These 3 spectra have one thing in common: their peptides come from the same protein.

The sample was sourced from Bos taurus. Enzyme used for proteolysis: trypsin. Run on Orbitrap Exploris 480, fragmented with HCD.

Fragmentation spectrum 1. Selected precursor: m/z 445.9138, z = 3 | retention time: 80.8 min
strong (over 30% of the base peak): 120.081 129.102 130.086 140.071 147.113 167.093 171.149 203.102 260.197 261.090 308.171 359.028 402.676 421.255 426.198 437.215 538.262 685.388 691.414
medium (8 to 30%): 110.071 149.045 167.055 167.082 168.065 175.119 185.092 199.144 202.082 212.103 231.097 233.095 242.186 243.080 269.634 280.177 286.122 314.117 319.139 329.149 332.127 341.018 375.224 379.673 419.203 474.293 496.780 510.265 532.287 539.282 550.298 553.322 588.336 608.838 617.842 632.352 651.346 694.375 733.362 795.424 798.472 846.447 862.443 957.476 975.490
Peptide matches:
- TELH(cam)IPNVDLK 90%
Marked peaks:
mz,ion
110.071,H immonium
129.102,y1-H2O
130.086,y1-NH3
147.113,y1
203.102,a2
231.097,b2
242.186,y2-H2O
260.197,y2
269.634,b4++
375.224,y3
419.203,internal-ELH(cam)-H2O
421.255,internal-LH(cam)I
426.198,internal-PNVD
437.215,internal-ELH(cam)
474.293,y4
496.780,y8++
510.265,a4
538.262,b4
539.282,internal-PNVDL
550.298,internal-ELH(cam)I
553.322,y9++
588.336,y5
608.838,y10-H2O++
617.842,y10++
651.346,b5
685.388,y6
798.472,y7
862.443,b7

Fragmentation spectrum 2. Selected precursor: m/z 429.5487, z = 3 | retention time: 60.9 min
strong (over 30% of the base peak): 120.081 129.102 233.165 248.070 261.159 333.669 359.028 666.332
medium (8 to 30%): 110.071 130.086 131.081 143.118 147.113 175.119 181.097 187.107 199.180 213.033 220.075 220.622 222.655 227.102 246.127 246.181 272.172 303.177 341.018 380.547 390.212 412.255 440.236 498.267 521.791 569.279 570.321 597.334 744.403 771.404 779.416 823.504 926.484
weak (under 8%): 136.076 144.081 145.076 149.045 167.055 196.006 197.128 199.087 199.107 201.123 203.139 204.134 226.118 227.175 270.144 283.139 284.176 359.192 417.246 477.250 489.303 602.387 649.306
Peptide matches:
- SC(cam)IFLPEHAGR 99%
Marked peaks:
mz,ion
110.071,H immonium
120.081,F immonium
175.119,y1
220.075,a2
220.622,y4++
248.070,b2
303.177,y3
333.669,y6++
390.212,y7++
440.236,y4
569.279,y5
649.306,y6-NH3
666.332,y6
779.416,y7
926.484,y8

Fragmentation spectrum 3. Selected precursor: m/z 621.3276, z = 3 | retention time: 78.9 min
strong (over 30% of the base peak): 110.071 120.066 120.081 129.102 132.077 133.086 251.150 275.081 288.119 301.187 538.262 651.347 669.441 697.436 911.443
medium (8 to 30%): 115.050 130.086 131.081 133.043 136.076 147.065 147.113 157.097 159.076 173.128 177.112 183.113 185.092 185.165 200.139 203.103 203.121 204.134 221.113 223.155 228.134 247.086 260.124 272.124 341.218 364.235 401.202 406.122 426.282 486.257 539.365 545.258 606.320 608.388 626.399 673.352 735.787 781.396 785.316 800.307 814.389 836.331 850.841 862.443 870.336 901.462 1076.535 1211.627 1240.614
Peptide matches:
- (cam)-TELHIPNVDLKEDPGK 85%
Marked peaks:
mz,ion
110.071,H immonium
129.102,y1-H2O
130.086,y1-NH3
131.081,a1
147.113,y1
159.076,b1
204.134,y2
260.124,a2
288.119,b2
301.187,y3
364.235,internal-LHI
401.202,b3
486.257,internal-DLKE
538.262,b4
545.258,y5
606.320,y11++
651.347,b5
673.352,y6
781.396,b13++
862.443,b7
901.462,y8
1076.535,b9
1211.627,y11

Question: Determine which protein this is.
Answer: Basigin (BSG, A0AAA9SSZ2).

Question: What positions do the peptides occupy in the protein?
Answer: SCIFLPEHAGR (135-145), TELHIPNVDLK (216-226), TELHIPNVDLKEDPGK (216-231).

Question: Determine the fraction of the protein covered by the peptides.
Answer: The peptides cover 27 of the 320 residues, i.e. 8%.